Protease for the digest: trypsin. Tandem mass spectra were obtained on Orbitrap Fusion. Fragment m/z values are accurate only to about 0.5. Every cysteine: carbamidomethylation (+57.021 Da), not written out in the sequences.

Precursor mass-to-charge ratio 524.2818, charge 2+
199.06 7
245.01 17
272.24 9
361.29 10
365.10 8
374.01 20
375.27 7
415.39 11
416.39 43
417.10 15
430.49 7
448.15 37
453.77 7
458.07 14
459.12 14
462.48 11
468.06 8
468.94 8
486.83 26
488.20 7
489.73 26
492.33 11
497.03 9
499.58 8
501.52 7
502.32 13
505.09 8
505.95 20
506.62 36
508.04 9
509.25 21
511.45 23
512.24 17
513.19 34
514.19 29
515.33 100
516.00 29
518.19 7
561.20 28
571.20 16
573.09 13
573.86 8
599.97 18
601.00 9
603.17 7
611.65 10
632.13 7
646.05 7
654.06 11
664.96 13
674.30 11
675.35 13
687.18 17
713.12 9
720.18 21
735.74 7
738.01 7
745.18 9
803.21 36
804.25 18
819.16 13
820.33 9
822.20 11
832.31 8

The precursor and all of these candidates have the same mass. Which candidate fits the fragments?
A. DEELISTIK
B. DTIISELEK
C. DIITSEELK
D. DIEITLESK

Best fit: A

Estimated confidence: confident, 99%
Peak annotations:
b2	245.01
b3	374.01
y4	448.15
parent-H2O^2+	515.33
y5	561.20
y6	674.30
b6	687.18
y7	803.21
y7 isotope	804.25